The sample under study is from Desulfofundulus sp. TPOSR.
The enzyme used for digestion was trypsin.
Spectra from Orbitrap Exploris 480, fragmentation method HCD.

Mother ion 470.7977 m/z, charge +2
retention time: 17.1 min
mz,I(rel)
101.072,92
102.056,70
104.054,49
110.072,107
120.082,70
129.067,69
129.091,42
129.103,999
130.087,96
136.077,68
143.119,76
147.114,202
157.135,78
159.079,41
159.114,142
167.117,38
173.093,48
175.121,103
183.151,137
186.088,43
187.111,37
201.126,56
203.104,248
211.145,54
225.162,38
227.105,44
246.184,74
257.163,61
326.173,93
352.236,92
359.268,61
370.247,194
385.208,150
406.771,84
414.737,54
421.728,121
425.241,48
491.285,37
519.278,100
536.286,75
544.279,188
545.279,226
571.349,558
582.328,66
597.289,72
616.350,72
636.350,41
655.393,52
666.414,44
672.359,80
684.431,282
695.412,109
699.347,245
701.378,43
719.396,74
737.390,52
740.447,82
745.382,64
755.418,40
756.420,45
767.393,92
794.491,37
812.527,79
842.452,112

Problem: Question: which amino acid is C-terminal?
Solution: That is lysine (K).

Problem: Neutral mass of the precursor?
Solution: 939.581 Da; that is (m/z − 1.00728) times 2.

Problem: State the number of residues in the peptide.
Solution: 9 amino acid residues.

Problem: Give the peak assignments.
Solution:
| m/z | ion |
|---|---|
| 147.114 | y1 |
| 246.184 | y2 |
| 359.268 | y3 |
| 571.349 | y5 |
| 684.431 | y6 |
| 812.527 | y7 |
| 406.771 | y7++ |
| 129.067 | b2 |
| 257.163 | b3 |
| 370.247 | b4 |
| 582.328 | b6 |
| 695.412 | b7 |
| 794.491 | b8 |
| 129.103 | y1-H2O |
| 130.087 | y1-NH3 |
| 352.236 | b4-H2O |
| 101.072 | a2 |
| 326.173 | int. LPD |
| 425.241 | int. PDIV |

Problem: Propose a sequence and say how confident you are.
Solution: GAKLPDIVK
How sure: 99%

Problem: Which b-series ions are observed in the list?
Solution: b2, b3, b4, b6, b7 and b8.

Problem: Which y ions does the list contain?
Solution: y1, y2, y3, y5, y6 and y7.

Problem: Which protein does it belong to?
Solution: Uncharacterized protein YrrD, contains PRC-barrel domain (SAMN02745219_00764, A0A1M6CUK1, Desulfofundulus thermosubterraneus), residues 77 to 85.